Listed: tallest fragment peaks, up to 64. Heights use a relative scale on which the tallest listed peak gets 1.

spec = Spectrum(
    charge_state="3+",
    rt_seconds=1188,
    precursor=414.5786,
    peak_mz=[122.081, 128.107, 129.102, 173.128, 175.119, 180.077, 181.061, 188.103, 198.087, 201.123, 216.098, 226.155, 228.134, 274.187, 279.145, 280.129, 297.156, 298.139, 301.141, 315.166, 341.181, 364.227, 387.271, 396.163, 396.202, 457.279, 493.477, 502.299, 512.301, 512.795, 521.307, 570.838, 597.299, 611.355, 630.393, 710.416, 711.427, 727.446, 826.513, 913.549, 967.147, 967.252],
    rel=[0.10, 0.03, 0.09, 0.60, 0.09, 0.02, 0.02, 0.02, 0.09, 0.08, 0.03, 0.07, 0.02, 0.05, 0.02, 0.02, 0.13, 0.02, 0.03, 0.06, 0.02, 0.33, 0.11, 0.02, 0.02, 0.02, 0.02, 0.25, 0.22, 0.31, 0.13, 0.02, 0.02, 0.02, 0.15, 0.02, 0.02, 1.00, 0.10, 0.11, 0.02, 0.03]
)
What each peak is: y6 (727.446); a2 (173.128); y6^2+ (364.227); y9-NH3^2+ (512.795); y4 (502.299); y9-H2O^2+ (512.301); y5 (630.393); y9^2+ (521.307); internal VQS-H2O (297.156); y8 (913.549); y3 (387.271); y7 (826.513); y1 (175.119); internal QS-H2O (198.087); b2 (201.123); internal PK (226.155); internal VQS (315.166); y2 (274.187); internal QS (216.098); internal PKD (341.181); internal QS-CO (188.103); y8^2+ (457.279); y6-NH3 (710.416); y10^2+ (570.838); internal VQ (228.134)
Possible identities: {"TVQSVPKDIVR": "almost certain, 99%"}
Molecular formula: C54H96N16O17 | Mass error: +0.0 ppm | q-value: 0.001 | Residues whose order the peaks leave open: none

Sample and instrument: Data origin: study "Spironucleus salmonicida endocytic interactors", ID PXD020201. Sample: Spironucleus salmonicida. Conditions of this sample: extract: native anti-HA co-immunoprecipitation eluate. Enzyme used for proteolysis: trypsin. Data were collected on Orbitrap Fusion Lumos.